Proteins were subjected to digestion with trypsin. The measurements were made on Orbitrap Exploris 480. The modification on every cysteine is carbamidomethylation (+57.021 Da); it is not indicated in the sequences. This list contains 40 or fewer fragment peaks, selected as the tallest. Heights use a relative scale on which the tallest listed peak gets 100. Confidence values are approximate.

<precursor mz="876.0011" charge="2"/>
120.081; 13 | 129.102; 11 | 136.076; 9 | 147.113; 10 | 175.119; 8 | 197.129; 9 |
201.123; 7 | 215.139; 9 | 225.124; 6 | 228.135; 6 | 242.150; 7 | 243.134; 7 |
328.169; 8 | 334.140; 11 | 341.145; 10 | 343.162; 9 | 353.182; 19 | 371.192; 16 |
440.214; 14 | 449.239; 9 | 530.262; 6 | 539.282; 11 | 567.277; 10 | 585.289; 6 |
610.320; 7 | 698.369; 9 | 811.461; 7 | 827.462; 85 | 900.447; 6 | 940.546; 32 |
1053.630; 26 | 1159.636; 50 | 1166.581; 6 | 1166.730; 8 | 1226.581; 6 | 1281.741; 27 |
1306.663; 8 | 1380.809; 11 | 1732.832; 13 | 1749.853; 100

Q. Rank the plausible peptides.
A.
1. ELQVDILLPQDVVAAK, probability 0.99

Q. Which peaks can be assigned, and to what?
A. y8 (827.462); y9 (940.546); y12 (1281.741); y10 (1053.630); b3-H2O (353.182); b3 (371.192); int(PQDV) (440.214); int(PQDVV) (539.282); y13 (1380.809); y1-H2O (129.102); b5-H2O (567.277); y1 (147.113); int(PQD) (341.145); a2 (215.139); b6 (698.369); int(QVD) (343.162); b7 (811.461); int(LQ) (242.150); b2 (243.134); y2-NH3 (201.123); int(PQDVVA) (610.320); b5 (585.289); int(QV) (228.135); b2-H2O (225.124)